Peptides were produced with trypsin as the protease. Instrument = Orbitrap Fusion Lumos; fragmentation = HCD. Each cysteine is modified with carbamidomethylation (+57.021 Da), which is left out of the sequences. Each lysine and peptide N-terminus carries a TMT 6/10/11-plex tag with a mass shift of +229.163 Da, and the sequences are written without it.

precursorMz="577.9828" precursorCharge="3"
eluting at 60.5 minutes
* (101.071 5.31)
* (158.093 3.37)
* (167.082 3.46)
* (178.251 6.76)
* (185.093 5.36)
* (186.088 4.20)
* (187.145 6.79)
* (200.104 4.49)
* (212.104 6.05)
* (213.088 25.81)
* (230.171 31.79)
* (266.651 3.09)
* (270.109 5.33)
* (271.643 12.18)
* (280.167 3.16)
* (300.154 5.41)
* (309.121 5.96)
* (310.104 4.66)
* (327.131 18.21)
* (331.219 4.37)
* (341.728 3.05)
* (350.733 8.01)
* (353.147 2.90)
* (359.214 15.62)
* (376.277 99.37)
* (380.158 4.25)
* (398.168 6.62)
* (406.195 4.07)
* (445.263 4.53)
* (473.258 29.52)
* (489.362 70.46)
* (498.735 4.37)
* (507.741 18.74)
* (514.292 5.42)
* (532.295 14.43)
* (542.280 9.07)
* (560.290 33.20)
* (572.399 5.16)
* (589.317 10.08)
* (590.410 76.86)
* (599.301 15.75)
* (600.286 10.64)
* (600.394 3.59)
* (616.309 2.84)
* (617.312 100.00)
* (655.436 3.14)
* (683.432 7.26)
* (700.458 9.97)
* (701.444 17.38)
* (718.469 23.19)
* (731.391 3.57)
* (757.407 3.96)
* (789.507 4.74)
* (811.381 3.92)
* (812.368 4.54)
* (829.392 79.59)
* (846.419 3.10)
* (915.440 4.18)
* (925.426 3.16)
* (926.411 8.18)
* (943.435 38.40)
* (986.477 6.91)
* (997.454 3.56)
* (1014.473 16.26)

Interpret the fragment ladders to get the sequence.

Precursor neutral mass is 1730.927 Da (m/z 577.9828, charge state 3+).

Series: y; read from: C-terminus; start: water plus a proton (19.018):
y1 376.277: +357.259 = K(+229.16)
y2 489.362: +113.085 = L/I
y3 590.410: +101.048 = T
y4 718.469: +128.059 = Q
y5 789.507: +71.038 = A
The whole peptide (MH+) lies 942.43 above the last y ion, matching an unresolved gap

b ions, from the N-terminus, starting at a proton (1.007):
b1 359.214: +358.207 = E with the terminal +229.16
b2 473.258: +114.044 = N
b3 560.290: +87.032 = S
b4 617.312: +57.022 = G
b6 829.392: +212.080 = a gap that fits D + P (order open)
b7 943.435: +114.043 = N
b8 1014.473: +71.038 = A

Partial sequence: ENSG[212.080 Da]NAQTLK. Each L may be isoleucine.

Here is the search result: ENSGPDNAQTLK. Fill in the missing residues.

PD accounts for the 212.080 gap (calc. 212.080).
Its calculated mass is 1730.920 Da, and the precursor gives 1730.927.

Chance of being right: 99%
Assignments: 101.07 (Imm-Q) | 158.09 (internal-NA-CO) | 185.09 (internal-PD-CO) | 186.09 (internal-NA) | 200.10 (internal-AQ) | 213.09 (internal-PD) | 230.17 (intact tag) | 270.11 (internal-GPD) | 327.13 (internal-PDN) | 331.22 (a1) | 350.73 (y4-H2O++) | 359.21 (b1) | 376.28 (y1) | 398.17 (internal-PDNA) | 445.26 (a2) | 473.26 (b2) | 489.36 (y2) | 532.30 (a3) | 542.28 (b3-H2O) | 560.29 (b3) | 572.40 (y3-H2O) | 589.32 (a4) | 590.41 (y3) | 599.30 (b4-H2O) | 600.29 (b4-NH3) | 617.31 (b4) | 700.46 (y4-H2O) | 701.44 (y4-NH3) | 718.47 (y4) | 789.51 (y5) | 811.38 (b6-H2O) | 812.37 (b6-NH3) | 829.39 (b6) | 915.44 (a7) | 925.43 (b7-H2O) | 926.41 (b7-NH3) | 943.44 (b7) | 986.48 (a8) | 997.45 (b8-NH3) | 1014.47 (b8)